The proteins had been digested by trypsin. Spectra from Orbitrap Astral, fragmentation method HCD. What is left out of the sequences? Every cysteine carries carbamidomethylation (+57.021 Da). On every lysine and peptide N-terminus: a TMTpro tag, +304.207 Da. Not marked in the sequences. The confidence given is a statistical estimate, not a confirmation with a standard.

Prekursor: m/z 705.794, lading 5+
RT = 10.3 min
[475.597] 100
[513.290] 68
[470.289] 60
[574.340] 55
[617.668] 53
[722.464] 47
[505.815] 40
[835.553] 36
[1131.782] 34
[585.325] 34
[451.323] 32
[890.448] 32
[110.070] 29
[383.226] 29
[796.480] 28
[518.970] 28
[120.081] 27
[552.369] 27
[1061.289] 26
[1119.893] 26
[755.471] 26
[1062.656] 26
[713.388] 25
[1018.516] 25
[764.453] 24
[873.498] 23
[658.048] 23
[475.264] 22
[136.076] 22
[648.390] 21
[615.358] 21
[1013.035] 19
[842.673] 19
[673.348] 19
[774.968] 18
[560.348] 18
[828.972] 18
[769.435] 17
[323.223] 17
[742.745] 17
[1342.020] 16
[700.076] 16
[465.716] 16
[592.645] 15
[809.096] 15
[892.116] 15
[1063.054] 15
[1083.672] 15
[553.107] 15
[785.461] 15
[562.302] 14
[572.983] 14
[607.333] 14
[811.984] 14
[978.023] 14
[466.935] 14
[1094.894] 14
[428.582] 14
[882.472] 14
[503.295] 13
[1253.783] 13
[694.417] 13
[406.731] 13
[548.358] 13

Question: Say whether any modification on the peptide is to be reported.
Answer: Yes, report deamidation on N3.

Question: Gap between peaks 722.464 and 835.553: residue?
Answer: Difference 113.089, in line with leucine or isoleucine (L/I) (residue mass 113.084).

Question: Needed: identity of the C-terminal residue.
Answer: That is lysine (K).

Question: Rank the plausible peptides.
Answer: KSN[Deamidated]AHYNLQNAFNLAEQHLGLTK
Confidence in the match: 95%

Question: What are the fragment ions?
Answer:
475.60: b7 3+
513.29: b8 3+
470.29: b3 2+
574.34: b5 2+
617.67: b11 3+
722.46: y4
505.82: b4 2+
835.55: y5
451.32: y1
110.07: immonium H
383.23: b5 3+
120.08: immonium F
552.37: y2
764.45: y11 2+
873.50: y13 2+
136.08: immonium Y
615.36: y8 2+
828.97: y12-H2O 2+
769.44: b8 2+
809.10: b16 3+

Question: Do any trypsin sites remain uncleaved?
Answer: The peptide has 1, after K1.

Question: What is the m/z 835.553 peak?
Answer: m/z 835.553 is y5: the last 5 residues (LGLTK), charge 1+.

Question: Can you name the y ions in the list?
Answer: y1, y2, y4, y5, y8, y11 and y13.